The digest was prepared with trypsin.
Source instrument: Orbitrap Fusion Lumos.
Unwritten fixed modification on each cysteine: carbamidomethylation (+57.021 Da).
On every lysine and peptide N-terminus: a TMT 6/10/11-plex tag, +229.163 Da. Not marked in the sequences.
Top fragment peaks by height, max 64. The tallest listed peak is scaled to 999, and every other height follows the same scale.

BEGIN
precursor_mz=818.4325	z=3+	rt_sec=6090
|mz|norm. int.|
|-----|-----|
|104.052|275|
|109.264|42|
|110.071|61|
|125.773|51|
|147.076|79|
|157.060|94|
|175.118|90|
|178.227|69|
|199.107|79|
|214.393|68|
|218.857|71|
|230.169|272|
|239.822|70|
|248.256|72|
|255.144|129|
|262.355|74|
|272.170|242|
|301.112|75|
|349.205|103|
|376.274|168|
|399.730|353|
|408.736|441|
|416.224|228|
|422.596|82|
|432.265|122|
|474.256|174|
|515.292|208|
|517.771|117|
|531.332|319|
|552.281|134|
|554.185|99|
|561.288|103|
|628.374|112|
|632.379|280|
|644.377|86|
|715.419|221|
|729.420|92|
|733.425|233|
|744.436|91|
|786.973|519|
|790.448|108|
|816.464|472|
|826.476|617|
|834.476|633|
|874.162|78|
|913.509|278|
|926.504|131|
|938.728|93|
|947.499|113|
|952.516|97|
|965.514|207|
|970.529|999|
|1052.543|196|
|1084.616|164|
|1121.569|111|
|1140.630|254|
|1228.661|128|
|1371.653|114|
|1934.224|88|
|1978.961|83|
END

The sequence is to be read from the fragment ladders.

The precursor at m/z 818.4325, charge 3+, has a neutral mass of 2452.276 Da.

The y ions, taken from the C-terminus, build up from water plus a proton (19.018):
y1 175.118: +156.100 = R
y2 272.170: +97.052 = P
y4 416.224: +144.054 = a gap that fits G + S (order open)
y5 515.292: +99.068 = V
y6 628.374: +113.082 = L/I
y7 729.420: +101.046 = T
y8 826.476: +97.056 = P
y9 913.509: +87.033 = S
y10 970.529: +57.020 = G
y12 1140.630: +170.101 = a gap that fits A + V, or G + L/I (order open)
End of the y ladder to MH+: 1312.65 = an unread stretch

In the b series, reading runs from the N-terminus and begins at a proton (1.007):
b2 432.265: +431.258 = a gap that fits A + M, or T + T, after taking off the terminal +229.16 (order open)
b3 531.332: +99.067 = V
b4 632.379: +101.047 = T
b5 733.425: +101.046 = T
b6 834.476: +101.051 = T
b7 965.514: +131.038 = M
b8 1052.543: +87.029 = S

The complement of y 1140.630 lies 261.12 from b 1052.543: a gap that fits F + N (order open)

These steps get as far as {431.258}VTTTMS{261.12}{170.101}GSPTLV{144.054}PR, leaving the gaps open. L stands for leucine or isoleucine, which have the same mass.

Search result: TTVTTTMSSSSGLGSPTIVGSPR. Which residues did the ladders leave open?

(tmt)-TT weighs 431.258, for the gap of 431.258.
SSS weighs 261.096, for the gap of 261.12.
GL weighs 170.106, for the gap of 170.101.
GS weighs 144.053, for the gap of 144.054.
Calculated mass 2452.268 Da; observed 2452.276 Da.

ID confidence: high
Explained peaks: 970.529 = y10, 834.476 = b6, 826.476 = y8, 816.464 = b6-H2O, 531.332 = b3, 632.379 = b4, 913.509 = y9, 104.052 = imm. M, 230.169 = tag ion, 1140.630 = y12, 272.170 = y2, 733.425 = b5, 416.224 = y4, 715.419 = b5-H2O, 515.292 = y5, 965.514 = b7, 1052.543 = b8, 255.144 = y2-NH3, 432.265 = b2, 947.499 = b7-H2O, 628.374 = y6, 1121.569 = b9-H2O, 952.516 = y10-H2O, 729.420 = y7, 175.118 = y1, 199.107 = int. PT